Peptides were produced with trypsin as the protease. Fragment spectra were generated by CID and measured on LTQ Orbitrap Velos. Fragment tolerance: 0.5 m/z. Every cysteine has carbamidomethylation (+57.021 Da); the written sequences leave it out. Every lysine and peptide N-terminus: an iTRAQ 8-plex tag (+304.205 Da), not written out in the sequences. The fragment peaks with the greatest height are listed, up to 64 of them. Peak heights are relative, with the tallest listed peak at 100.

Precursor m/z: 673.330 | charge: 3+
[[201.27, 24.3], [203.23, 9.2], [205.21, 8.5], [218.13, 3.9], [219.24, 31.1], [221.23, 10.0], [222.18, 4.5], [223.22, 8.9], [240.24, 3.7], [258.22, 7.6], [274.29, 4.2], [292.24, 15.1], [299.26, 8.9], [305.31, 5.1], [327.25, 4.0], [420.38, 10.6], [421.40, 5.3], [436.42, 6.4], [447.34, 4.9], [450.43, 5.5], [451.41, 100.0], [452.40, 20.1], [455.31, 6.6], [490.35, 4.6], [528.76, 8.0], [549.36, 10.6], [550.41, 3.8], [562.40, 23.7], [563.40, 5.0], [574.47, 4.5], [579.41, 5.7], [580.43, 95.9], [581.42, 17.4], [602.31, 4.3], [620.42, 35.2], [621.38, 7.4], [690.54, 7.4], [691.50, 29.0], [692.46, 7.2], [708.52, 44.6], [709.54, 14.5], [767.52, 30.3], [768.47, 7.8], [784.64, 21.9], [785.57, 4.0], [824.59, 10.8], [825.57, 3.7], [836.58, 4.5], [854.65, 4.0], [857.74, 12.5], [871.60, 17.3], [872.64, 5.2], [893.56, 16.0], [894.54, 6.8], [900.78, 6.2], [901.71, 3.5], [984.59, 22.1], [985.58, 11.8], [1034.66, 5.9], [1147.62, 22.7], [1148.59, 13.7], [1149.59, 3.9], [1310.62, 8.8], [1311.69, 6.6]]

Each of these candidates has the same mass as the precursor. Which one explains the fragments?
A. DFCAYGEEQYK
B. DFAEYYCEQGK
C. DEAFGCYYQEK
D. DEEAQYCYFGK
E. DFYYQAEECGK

Option C, DEAFGCYYQEK. Matched ions (b and y): 5 for A, 4 for B, 14 for C, 3 for D and 4 for E.

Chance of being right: 99%
Assignments: 451.41 is y_1; 580.43 is y_2; 708.52 is y_3; 871.60 is y_4; 436.42 is y_4 2+; 1034.66 is y_5; 420.38 is b_1; 549.36 is b_2; 620.42 is b_3; 767.52 is b_4; 824.59 is b_5; 984.59 is b_6; 1147.62 is b_7; 574.47 is b_7 2+; 1310.62 is b_8; 784.64 is b_10 2+; 562.40 is y_2-H2O; 690.54 is y_3-H2O; 854.65 is y_4-NH3; 452.40 is y_1 M+1; 550.41 is b_2 M+1; 581.42 is y_2 M+1; 621.38 is b_3 M+1; 709.54 is y_3 M+1; 768.47 is b_4 M+1; 825.57 is b_5 M+1; 872.64 is y_4 M+1; 985.58 is b_6 M+1; 1148.59 is b_7 M+1; 1311.69 is b_8 M+1